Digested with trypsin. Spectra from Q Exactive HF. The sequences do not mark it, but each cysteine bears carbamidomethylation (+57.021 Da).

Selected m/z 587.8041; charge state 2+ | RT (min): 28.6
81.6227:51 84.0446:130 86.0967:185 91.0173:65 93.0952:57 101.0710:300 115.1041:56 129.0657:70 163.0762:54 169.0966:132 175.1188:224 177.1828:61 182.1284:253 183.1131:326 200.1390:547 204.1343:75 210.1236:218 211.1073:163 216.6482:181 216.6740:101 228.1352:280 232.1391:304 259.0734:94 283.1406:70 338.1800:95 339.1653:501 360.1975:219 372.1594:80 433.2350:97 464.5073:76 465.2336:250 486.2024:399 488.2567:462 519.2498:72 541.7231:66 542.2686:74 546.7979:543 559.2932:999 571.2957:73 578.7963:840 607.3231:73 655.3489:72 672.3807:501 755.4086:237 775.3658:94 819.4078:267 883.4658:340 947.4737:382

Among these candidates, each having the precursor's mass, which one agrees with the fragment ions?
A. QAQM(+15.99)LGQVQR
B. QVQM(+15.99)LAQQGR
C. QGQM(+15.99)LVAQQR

QVQM(+15.99)LAQQGR, option B. The b and y ions that match come to 2 for A, 9 for B and 1 for C.

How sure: 0.99
Fragment assignments:
Imm-Q-NH3	84.0446
Imm-L/I	86.0967
a1	101.0710
y1	175.1188
a2	200.1390
b2-H2O	210.1236
b2-NH3	211.1073
b2	228.1352
y2	232.1391
b3-H2O	338.1800
b3-NH3	339.1653
y3	360.1975
b4-NH3	486.2024
y4	488.2567
y5-NH3	542.2686
y5	559.2932
parent-H2O++	578.7963
y6-NH3	655.3489
y6	672.3807
y7	819.4078
y8	947.4737